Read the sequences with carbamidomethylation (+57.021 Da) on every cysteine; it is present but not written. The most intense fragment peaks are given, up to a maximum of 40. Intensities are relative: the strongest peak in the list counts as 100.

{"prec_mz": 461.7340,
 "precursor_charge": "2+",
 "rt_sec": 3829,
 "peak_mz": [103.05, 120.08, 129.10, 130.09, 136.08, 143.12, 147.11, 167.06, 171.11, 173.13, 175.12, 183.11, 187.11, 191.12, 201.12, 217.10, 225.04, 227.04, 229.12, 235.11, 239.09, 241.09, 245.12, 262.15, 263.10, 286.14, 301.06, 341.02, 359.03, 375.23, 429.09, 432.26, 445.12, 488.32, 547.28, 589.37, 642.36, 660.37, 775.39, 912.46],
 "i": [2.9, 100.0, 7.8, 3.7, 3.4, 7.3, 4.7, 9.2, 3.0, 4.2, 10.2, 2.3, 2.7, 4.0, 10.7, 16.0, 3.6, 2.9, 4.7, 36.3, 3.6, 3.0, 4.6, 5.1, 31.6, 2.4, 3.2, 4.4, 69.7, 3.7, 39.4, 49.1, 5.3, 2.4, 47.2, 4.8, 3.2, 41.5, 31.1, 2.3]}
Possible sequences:
1. FDIDGISR: near certain
Mods: none | Chemical formula: C40H63N11O14 | Error: -2.3 ppm | Matched intensity: 66% | Bond coverage: 7 of 7 | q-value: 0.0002 | Residues whose order the peaks leave open: none
Peak assignments: imm F 120.08 | int(GI-CO) 143.12 | int(GI) 171.11 | int(IS-CO) 173.13 | y1 175.12 | int(IS-H2O) 183.11 | int(IS) 201.12 | int(DI) 229.12 | a2 235.11 | y2-NH3 245.12 | y2 262.15 | b2 263.10 | int(IDG) 286.14 | y3 375.23 | y4 432.26 | y5 547.28 | y6 660.37 | y7 775.39

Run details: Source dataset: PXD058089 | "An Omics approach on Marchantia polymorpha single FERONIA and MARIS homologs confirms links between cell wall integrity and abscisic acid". The sample is from Marchantia polymorpha. Conditions of this sample: run type: fraction series; material: thallus with rhizoids; pooled conditions: Tak-1, Tak-2, Mpfer-1, Mpmri-1; extract: strong cation exchange fractionation; fraction: SCX fraction 7. Protease for the digest: trypsin. Measured on Q Exactive Plus (HCD).